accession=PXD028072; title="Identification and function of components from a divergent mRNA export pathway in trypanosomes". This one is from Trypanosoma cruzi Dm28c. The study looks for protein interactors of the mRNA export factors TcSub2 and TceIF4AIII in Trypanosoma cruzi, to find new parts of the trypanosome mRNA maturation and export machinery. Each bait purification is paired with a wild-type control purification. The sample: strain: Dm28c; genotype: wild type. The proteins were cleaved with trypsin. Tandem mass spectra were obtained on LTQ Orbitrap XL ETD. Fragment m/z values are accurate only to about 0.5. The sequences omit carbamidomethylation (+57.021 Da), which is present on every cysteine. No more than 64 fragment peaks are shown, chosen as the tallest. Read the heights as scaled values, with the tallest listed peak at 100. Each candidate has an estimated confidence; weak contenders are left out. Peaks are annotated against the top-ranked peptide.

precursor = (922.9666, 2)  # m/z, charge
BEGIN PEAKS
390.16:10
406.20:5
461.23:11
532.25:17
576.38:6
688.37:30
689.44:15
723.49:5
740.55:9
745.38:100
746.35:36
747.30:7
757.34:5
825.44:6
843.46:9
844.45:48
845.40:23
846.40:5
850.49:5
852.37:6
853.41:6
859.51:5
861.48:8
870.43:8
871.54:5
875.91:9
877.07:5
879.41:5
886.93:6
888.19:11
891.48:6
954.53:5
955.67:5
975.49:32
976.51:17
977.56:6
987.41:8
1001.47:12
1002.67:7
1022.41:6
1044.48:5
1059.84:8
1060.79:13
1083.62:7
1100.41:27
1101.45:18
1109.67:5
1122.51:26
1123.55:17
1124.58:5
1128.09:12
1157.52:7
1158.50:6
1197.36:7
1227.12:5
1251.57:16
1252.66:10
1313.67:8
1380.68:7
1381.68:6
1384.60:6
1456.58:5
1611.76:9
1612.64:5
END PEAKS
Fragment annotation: y4 (390.16), y5 +A (461.23), y6 +A (532.25), y8 +GV (688.37), y9 +G (745.38), y10 +V (844.45), y11 +M (975.49), y12 +F (1122.51), y13 +E (1251.57), y14 +E (1380.68), b7 (870.43), b8 +M (1001.47), b9 +V (1100.41), b10 +G (1157.52), b12 +GV (1313.67), b13 +A (1384.60), b16 +AGV (1611.76), b5-18 (576.38), b7-18 (852.37), y8 isotope (689.44), y9 isotope (746.35), y10 isotope (845.40), b7 isotope (871.54), y11 isotope (976.51), b8 isotope (1002.67), b9 isotope (1101.45), y12 isotope (1123.55), b10 isotope (1158.50), y13 isotope (1252.66), y14 isotope (1381.68), b16 isotope (1612.64)
Peptide call: LGFFEEFMVGGVAAGVSK
Probability correct: 0.99
Mods: none | Elemental formula: C86H129N19O24S | Calculated mass: 1843.9179 Da | Matched intensity: 71% | Observed mass: 1843.919 Da | Stretches of unproven order: L1-F4, G11-V12, G15-V16, S17-K18